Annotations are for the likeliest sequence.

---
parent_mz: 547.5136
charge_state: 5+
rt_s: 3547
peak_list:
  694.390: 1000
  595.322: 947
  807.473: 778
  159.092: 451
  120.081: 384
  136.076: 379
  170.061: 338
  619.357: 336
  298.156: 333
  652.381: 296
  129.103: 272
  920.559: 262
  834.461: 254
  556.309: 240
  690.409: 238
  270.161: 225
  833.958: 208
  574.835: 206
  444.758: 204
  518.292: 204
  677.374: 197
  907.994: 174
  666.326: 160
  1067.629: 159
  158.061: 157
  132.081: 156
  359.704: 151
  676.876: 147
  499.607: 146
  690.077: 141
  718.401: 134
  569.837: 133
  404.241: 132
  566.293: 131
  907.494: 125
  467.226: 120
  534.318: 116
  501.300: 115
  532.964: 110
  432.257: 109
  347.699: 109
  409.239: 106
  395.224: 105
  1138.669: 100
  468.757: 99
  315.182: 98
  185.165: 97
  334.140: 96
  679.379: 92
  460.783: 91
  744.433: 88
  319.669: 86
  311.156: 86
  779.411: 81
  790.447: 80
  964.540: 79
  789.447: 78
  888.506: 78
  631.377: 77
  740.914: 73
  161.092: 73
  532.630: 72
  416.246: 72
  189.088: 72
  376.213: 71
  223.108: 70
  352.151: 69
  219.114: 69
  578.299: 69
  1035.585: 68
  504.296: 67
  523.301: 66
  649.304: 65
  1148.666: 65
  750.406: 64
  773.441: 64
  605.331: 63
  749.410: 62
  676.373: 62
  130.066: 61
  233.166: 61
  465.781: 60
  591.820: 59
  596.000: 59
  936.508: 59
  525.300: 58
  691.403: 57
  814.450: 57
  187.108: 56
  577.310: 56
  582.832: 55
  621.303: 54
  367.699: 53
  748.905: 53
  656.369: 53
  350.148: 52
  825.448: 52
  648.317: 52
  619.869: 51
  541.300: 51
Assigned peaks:
y_3+ +REK	432.257
y_4+ +Y	595.322
y_5+ +V	694.390
y_5++	347.699
y_6+ +L	807.473
y_6++	404.241
y_7+ +L	920.559
y_7++	460.783
y_8+ +F	1067.629
y_8++	534.318
y_9+ +A	1138.669
y_9++	569.837
y_16+++	652.381
y_17+++ +L	690.077
y_18+++ +Y	744.433
y_19+++ +S	773.441
b_2+ +WK	315.182
b_5+ +TSY	666.326
b_6+ +L	779.411
b_12++	748.905
b_12+++	499.607
b_13+++ +V	532.630
b_14++ +A	833.958
b_14+++	556.309
b_15++ +F	907.494
b_15+++	605.331
y_1-H2O+	129.103
y_4-H2O+	577.310
y_4-NH3+	578.299
y_6-NH3+	790.447
b_2-NH3+	298.156
b_5-H2O+	648.317
b_5-NH3+	649.304
b_14-NH3++	825.448
internal TS-CO	161.092
internal TS	189.088
internal AF	219.114
internal TSY-H2O	334.140
internal PHD	350.148
internal TSY	352.151
immonium F	120.081
immonium Y	136.076
immonium W	159.092
b_13+++ isotope	532.964
y_17+++ isotope	690.409
b_12++ isotope	749.410
b_14++ isotope	834.461
b_15++ isotope	907.994
Leading candidate: WKTSYLVLRPHDVAFLLVYREK (99%)
Theoretical neutral mass: 2732.5166 Da; Precursor error: +5.5 ppm; Protein's organism: Homo sapiens; Neutral mass: 2732.532 Da

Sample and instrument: Sample origin: Homo sapiens. Protease: trypsin. Fragmentation | HCD.